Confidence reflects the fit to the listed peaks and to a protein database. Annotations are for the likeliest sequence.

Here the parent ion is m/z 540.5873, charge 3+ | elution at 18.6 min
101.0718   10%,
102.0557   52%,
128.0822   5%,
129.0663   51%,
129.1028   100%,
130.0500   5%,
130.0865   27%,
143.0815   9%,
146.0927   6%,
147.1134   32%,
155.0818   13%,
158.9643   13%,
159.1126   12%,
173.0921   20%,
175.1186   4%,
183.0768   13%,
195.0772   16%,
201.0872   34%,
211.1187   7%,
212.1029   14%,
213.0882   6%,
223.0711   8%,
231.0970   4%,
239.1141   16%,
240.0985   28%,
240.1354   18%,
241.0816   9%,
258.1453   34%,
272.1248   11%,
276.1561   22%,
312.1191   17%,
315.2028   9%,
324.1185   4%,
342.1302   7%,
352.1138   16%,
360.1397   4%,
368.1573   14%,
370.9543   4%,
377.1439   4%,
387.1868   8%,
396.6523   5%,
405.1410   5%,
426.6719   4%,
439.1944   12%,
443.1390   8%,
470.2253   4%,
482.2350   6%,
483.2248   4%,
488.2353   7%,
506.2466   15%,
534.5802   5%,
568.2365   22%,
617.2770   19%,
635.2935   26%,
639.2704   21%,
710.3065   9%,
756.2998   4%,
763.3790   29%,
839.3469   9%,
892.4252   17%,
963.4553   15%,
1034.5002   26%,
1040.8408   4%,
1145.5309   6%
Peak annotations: 147.11 = y1, 276.16 = y2, 506.25 = y4, 635.29 = y5, 763.38 = y6, 892.43 = y7, 963.46 = y8, 482.24 = y8(2+), 1034.50 = y9, 129.10 = y1-18, 130.09 = y1-17, 258.15 = y2-18, 387.19 = y3-18, 488.24 = y4-18, 617.28 = y5-18, 1145.53 = y10-18, 239.11 = b2-18, 240.10 = b2-17, 368.16 = b3-18, 439.19 = b4-18, 568.24 = b5-18, 639.27 = b6-18, 710.31 = b7-18, 839.35 = b8-18, 101.07 = a1, 534.58 = parent-18(3+), 143.08 = int. AA, 173.09 = int. EA-28, 183.08 = int. EA-18, 201.09 = int. EA, 213.09 = int. ET-18, 231.10 = int. ET, 272.12 = int. AEA, 342.13 = int. ETE-18, 360.14 = int. ETE, 102.06 = Imm-E
Top hit: QQEAEAAEKETEEK (confident)
Error: +4.8 ppm; Intensity explained: 72%; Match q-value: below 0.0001; From protein: P83100 family protein (FUT82_03495, A0AAE6M6X1); Order not shown by the fragments: Q1-E5, T11-E12

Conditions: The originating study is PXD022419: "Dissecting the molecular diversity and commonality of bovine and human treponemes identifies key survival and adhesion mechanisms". Conditions of this sample: material: cell pellet. The protease used was trypsin. Tandem mass spectra were obtained on Q Exactive.